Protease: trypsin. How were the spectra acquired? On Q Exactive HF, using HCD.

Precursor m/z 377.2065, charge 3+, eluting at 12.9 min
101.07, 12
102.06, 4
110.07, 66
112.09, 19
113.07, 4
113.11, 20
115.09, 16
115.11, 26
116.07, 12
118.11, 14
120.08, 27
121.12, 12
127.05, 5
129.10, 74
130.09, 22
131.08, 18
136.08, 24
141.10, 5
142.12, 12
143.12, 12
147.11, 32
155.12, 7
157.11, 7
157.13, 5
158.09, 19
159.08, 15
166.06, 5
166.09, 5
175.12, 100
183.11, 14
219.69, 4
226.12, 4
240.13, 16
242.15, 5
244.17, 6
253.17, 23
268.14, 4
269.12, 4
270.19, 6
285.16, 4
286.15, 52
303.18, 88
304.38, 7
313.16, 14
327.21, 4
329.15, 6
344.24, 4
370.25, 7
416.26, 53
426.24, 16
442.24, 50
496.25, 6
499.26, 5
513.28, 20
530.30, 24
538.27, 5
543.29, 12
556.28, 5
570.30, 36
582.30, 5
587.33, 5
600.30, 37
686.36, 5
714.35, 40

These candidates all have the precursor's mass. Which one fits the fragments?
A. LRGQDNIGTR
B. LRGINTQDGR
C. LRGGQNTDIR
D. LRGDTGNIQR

Choice D (LRGDTGNIQR).

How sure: 99%
Fragment annotation: 101.07 (immonium Q) | 112.09 (immonium R-NH3) | 131.08 (int TG-CO) | 157.11 (y1-H2O) | 158.09 (y1-NH3) | 159.08 (int TG) | 175.12 (y1) | 242.15 (int IQ) | 253.17 (b2-NH3) | 270.19 (b2) | 286.15 (y2-NH3) | 303.18 (y2) | 327.21 (b3) | 329.15 (int RGD) | 416.26 (y3) | 442.24 (b4) | 513.28 (y4-NH3) | 530.30 (y4) | 543.29 (b5) | 570.30 (y5-NH3) | 582.30 (b6-H2O) | 587.33 (y5) | 600.30 (b6) | 686.36 (a7) | 714.35 (b7)